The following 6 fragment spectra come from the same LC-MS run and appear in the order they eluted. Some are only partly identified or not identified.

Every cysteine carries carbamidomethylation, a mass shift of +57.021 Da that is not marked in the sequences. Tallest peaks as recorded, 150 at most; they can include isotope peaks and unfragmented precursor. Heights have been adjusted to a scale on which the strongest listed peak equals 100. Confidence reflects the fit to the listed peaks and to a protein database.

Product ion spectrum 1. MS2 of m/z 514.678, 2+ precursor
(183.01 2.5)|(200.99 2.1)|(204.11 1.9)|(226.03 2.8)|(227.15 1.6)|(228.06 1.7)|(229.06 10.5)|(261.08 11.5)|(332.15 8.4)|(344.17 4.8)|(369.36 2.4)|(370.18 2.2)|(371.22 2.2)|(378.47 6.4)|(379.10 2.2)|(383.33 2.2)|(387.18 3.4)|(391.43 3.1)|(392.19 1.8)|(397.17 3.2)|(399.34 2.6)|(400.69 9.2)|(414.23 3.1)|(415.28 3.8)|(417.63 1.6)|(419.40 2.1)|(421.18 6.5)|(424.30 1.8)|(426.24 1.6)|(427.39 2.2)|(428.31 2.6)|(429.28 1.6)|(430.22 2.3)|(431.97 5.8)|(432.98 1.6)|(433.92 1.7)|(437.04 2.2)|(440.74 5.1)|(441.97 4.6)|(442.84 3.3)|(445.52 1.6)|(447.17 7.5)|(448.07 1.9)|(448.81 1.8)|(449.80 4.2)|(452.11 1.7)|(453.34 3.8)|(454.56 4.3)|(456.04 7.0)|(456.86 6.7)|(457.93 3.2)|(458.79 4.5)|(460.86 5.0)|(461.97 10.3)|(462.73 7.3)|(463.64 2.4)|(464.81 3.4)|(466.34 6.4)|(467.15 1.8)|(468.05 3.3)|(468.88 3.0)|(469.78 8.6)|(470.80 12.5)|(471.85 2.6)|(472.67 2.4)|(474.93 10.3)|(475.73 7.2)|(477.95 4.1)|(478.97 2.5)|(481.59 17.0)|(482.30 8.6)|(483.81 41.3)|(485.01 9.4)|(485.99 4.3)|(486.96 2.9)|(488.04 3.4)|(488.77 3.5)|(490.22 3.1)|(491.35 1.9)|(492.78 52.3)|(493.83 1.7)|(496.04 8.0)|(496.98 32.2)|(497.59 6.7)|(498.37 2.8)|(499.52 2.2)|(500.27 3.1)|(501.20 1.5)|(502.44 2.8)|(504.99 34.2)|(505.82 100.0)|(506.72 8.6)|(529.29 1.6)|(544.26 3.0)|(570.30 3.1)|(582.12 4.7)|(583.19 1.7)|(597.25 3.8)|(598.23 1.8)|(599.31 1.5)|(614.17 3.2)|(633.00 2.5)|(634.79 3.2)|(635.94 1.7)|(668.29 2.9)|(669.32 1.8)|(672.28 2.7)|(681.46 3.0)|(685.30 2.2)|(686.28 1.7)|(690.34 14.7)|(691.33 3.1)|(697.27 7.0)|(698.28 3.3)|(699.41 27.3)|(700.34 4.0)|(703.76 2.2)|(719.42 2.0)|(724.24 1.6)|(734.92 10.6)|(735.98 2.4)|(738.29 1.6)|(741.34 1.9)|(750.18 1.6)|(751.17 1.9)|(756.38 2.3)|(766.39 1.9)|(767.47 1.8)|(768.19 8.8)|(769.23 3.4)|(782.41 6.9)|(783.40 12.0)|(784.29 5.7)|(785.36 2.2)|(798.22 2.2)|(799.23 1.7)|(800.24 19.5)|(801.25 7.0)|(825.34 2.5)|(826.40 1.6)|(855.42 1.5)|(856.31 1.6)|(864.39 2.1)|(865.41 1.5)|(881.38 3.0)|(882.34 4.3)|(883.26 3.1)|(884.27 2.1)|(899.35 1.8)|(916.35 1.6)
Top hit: LDDANDAGGK + an iron(III) ion in place of three protons (+52.911 Da) (site open) (confidence 90%)
Observed mass: 1027.341 Da
Peak identities: 229.06 = b2, 261.08 = y3, 332.15 = y4, 344.17 = b3, 387.18 = a4, 397.17 = b4-18, 400.69 = y8^2, 505.82 = prec-18^2, 614.17 = y6, 768.19 = b7, 769.23 = b7 13C, 800.24 = y8, 801.25 = y8 13C

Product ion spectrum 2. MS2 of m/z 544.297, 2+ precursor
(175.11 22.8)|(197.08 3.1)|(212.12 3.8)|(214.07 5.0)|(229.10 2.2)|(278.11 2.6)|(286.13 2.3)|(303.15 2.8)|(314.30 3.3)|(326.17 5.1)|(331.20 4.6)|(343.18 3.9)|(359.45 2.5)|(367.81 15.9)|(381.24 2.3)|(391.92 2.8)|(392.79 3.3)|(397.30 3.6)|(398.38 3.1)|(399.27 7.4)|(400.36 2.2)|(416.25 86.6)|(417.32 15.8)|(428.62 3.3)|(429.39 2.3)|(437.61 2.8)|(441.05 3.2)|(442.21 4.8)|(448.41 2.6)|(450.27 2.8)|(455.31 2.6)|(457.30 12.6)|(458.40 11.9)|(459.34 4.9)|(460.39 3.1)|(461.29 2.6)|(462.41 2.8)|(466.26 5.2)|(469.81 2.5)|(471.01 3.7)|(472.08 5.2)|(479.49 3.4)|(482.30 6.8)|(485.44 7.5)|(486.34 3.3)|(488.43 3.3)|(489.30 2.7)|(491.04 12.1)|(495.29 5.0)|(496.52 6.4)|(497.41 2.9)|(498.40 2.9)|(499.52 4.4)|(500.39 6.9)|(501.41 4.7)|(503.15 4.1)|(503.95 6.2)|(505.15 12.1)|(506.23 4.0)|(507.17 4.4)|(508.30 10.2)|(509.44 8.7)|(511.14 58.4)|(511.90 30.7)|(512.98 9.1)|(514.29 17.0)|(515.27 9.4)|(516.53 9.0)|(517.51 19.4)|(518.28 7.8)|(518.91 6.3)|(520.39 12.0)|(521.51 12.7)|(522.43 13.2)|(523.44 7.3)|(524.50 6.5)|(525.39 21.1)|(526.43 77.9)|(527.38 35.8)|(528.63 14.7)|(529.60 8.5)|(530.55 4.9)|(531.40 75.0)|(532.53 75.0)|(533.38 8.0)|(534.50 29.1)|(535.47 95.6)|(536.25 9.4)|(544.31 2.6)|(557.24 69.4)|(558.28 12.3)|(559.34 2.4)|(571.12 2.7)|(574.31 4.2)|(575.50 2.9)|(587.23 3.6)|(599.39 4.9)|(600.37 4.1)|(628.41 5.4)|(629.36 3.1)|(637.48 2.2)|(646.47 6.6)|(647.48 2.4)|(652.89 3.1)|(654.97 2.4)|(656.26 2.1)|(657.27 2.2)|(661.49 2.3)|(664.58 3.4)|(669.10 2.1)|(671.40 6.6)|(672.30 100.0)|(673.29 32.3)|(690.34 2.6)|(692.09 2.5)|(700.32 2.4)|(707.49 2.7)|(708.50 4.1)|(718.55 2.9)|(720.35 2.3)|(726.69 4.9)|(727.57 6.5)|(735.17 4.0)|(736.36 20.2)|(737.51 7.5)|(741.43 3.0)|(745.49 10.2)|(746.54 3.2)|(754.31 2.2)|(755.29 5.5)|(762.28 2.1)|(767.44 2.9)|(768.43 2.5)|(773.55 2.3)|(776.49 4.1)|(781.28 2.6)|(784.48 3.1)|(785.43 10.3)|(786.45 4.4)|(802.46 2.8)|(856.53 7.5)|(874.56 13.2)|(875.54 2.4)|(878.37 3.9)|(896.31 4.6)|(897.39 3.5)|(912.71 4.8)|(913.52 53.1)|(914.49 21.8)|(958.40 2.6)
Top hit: GREVN(deam)DLKR (confidence 99%)
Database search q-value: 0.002 | Observed mass: 1086.579 Da
Peak identities: 175.11 = y1, 197.08 = b2-17, 214.07 = b2, 303.15 = y2, 326.17 = b3-17, 343.18 = b3, 416.25 = y3, 417.32 = y3 13C, 442.21 = b4, 457.30 = b8^2, 514.29 = y4-17, 531.40 = y4, 535.47 = prec-18^2, 557.24 = b5, 558.28 = b5 13C, 672.30 = b6, 673.29 = b6 13C, 745.49 = y6, 746.54 = y6 13C, 785.43 = b7, 786.45 = b7 13C, 874.56 = y7, 875.54 = y7 13C, 913.52 = b8, 914.49 = b8 13C

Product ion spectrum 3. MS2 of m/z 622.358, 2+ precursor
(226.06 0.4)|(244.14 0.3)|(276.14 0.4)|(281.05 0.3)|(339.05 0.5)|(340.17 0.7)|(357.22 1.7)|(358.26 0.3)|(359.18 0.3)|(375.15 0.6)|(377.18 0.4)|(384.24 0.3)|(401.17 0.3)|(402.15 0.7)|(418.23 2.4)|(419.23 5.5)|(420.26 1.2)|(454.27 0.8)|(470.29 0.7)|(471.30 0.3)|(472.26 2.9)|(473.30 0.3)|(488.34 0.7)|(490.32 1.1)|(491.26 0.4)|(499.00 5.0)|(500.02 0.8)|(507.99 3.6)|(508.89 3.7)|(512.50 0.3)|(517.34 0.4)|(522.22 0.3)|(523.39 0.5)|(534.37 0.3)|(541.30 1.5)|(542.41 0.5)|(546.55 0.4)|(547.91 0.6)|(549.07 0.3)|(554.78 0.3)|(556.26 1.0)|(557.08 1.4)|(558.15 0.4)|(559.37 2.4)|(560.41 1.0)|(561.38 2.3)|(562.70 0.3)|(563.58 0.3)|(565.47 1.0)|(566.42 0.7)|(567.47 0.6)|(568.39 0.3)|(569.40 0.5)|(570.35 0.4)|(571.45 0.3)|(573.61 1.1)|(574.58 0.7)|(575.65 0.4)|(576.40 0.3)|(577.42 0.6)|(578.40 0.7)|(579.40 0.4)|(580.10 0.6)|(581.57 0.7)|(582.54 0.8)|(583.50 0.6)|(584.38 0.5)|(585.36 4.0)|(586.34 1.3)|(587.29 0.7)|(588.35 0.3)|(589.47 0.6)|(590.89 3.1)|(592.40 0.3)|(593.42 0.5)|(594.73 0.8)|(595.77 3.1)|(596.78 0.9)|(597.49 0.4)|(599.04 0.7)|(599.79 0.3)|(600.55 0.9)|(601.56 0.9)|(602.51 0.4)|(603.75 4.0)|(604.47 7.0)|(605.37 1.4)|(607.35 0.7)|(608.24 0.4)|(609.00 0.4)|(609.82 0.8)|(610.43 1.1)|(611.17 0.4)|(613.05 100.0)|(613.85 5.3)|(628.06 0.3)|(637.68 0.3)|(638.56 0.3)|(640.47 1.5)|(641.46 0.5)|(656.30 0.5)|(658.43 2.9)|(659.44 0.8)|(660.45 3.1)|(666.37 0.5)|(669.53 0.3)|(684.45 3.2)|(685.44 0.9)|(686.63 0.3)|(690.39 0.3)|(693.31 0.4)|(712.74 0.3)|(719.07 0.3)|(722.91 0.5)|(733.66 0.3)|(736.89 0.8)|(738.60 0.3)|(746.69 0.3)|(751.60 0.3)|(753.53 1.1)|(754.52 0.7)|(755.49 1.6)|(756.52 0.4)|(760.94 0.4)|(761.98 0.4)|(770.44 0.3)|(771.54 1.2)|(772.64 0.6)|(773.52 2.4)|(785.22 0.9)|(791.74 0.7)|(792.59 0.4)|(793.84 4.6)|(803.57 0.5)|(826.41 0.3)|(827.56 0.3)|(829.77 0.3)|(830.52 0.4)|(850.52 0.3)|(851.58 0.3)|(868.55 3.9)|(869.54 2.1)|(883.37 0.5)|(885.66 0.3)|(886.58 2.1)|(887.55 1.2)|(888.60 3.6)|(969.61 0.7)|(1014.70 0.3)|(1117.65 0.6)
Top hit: unknown
Observed mass: 1242.701 Da

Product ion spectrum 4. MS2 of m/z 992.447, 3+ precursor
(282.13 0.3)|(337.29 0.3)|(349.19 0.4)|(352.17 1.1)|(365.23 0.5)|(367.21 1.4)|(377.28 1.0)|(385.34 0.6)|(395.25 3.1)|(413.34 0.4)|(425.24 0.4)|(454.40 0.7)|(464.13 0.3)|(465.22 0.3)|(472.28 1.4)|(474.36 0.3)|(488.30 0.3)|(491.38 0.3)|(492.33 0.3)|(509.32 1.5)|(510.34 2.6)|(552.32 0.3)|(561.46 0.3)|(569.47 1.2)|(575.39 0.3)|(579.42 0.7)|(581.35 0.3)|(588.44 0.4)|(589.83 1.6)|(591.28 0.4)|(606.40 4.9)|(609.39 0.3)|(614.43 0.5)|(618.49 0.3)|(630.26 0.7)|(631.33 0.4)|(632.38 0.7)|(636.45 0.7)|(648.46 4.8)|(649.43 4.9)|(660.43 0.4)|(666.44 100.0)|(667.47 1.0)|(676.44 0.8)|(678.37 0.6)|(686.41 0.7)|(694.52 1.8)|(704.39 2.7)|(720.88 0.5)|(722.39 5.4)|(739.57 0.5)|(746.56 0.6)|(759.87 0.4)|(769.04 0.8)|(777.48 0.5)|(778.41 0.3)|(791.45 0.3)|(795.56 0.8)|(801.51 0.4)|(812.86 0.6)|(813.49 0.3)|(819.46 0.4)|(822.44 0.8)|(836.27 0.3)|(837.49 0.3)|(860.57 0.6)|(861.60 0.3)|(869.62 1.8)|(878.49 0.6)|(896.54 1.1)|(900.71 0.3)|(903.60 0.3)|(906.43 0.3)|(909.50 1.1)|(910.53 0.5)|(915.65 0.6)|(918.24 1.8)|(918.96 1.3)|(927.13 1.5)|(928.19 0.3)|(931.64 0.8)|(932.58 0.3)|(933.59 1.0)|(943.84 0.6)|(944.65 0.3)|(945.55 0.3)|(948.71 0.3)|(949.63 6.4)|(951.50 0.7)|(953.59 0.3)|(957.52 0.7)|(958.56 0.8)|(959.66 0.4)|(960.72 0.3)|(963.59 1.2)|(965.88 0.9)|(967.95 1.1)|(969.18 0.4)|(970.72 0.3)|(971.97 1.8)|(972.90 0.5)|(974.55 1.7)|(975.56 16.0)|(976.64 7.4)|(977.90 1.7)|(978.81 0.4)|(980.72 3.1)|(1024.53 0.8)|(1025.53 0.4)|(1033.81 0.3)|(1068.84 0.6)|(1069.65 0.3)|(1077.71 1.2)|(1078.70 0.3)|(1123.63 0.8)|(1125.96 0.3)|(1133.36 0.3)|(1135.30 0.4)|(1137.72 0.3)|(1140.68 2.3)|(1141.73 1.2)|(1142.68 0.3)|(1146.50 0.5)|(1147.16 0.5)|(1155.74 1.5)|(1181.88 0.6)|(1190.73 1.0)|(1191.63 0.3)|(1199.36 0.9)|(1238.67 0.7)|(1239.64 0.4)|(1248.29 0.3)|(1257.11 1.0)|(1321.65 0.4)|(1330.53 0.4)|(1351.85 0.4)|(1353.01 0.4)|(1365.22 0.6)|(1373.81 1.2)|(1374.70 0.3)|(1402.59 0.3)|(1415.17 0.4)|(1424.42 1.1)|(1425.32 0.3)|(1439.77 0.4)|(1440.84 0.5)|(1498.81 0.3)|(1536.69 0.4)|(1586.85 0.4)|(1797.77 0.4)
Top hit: KTSFDQDSDVDIFPSDFPTEPPSLPR, carrying a calcium ion in place of two protons (+37.947 Da) at an undetermined site (confidence 40%)
Observed mass: 2974.319 Da
Peak identities: 648.46 = y6-18, 649.43 = y6-17, 666.44 = y6, 667.47 = y6 13C, 975.56 = y9-18, 1140.68 = y10, 1141.73 = y10 13C

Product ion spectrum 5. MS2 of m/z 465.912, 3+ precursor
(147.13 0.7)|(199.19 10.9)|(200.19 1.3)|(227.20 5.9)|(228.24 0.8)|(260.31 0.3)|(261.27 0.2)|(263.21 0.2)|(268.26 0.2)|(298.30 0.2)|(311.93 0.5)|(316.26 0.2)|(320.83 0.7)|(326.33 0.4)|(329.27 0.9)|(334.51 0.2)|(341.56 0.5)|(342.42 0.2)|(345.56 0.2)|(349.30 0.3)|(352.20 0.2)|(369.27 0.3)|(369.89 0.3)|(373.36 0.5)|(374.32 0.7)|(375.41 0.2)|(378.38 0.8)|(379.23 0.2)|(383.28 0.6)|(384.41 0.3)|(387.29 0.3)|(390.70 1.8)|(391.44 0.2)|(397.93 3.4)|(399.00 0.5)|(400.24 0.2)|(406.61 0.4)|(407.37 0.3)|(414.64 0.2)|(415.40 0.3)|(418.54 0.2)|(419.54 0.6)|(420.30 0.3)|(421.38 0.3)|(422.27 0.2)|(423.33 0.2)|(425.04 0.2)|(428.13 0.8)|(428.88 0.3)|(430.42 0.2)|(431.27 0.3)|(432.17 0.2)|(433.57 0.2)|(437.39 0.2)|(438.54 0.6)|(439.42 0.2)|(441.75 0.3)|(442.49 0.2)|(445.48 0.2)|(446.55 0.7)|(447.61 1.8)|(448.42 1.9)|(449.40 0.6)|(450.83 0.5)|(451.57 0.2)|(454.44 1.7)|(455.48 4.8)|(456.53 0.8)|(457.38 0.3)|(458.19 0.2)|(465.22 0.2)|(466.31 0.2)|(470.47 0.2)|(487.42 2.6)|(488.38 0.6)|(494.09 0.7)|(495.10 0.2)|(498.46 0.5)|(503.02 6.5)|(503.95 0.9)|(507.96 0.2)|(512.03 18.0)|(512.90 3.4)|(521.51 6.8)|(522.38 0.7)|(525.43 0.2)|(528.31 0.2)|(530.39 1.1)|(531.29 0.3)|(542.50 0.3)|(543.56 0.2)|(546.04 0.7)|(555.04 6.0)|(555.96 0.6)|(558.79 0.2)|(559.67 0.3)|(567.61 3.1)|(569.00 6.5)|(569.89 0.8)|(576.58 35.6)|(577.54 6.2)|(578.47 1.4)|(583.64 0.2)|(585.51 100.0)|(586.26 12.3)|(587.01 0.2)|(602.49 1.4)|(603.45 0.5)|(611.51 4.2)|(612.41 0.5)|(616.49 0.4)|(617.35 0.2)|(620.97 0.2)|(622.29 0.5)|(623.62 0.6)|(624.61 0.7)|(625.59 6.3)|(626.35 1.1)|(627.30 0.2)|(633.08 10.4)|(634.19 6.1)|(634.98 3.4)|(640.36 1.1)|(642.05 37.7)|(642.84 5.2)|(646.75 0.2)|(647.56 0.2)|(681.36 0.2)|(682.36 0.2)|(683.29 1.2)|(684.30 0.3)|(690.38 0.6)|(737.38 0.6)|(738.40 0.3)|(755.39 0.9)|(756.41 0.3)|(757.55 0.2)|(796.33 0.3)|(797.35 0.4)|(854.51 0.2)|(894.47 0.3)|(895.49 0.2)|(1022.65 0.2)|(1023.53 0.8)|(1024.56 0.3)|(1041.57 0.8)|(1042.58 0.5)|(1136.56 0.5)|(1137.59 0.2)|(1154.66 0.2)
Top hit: LLFPAVDDNLLK + a calcium ion in place of two protons (+37.947 Da) (site open) (confidence 40%)
Observed mass: 1394.714 Da
Peak identities: 199.19 = a2, 227.20 = b2, 397.93 = b7^2, 455.48 = b8^2, 487.42 = y4, 488.38 = y4 13C, 512.03 = y9^2, 569.00 = b10^2, 585.51 = y10^2, 625.59 = b11^2, 633.08 = y11-18^2, 642.05 = y11^2

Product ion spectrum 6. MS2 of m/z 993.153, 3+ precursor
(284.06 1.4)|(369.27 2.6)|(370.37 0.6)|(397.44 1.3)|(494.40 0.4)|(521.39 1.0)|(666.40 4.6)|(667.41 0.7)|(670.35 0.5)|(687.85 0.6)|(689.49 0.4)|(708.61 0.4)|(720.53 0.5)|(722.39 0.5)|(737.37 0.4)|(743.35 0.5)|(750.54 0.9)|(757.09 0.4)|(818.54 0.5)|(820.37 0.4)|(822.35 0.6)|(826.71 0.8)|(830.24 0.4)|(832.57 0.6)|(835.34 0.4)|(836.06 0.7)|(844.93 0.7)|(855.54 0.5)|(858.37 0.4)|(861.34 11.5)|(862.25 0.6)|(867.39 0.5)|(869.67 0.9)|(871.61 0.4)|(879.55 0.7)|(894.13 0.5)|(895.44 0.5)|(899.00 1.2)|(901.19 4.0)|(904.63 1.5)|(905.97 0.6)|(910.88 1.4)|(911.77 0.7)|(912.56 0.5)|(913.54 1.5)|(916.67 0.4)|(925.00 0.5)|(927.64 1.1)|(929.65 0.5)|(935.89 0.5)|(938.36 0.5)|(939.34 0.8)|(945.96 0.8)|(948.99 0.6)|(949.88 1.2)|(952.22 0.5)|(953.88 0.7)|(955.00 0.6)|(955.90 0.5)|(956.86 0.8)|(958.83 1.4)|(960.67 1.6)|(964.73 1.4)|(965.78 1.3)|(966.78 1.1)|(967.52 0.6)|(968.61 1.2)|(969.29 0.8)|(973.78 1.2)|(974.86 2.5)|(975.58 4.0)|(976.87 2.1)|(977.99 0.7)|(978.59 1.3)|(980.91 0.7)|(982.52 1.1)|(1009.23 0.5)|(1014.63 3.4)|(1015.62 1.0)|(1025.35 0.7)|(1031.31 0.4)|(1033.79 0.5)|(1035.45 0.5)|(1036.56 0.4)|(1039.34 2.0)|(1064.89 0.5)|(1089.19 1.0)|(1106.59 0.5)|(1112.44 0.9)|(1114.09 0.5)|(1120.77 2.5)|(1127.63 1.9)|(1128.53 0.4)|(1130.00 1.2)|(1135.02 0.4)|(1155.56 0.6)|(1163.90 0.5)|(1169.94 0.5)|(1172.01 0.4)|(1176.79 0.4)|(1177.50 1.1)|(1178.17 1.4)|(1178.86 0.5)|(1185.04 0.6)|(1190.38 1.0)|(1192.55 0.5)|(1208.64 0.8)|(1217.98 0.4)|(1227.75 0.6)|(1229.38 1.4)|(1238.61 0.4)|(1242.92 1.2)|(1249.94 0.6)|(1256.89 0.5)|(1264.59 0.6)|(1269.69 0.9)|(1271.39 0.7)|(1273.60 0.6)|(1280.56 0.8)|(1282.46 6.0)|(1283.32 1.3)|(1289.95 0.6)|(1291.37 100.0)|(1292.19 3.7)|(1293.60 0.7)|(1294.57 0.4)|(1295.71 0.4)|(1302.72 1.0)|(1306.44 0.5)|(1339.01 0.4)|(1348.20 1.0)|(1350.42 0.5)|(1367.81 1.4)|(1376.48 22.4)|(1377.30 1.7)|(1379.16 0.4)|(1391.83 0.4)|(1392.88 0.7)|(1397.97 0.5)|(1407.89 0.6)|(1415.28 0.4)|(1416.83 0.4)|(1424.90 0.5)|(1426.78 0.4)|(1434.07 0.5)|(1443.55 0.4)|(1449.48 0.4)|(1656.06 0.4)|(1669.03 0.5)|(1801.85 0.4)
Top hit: no reliable match
Observed mass: 2976.437 Da

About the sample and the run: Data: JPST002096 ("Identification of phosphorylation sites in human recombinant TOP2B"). The sample analysed here came from Homo sapiens. In vitro kinase assay, SDS-PAGE, TOP2B band excised; in-gel reduction (TCEP), alkylation (iodoacetamide), trypsin digestion; nano C18 LC, 60 min gradient; LTQ-Orbitrap Velos Pro, positive mode, top-10 data-dependent CID; Mascot phosphosite search. Sample conditions: strain: HEK293 (protein source); material: recombinant deubiquitinated TOP2B protein, gel band; method: nano C18 LC-MS/MS, LTQ-Orbitrap Velos Pro, CID top-10. Digestion enzyme: trypsin. Fragmentation was done with CID. The fragment scans are low resolution (about ±0.5 m/z).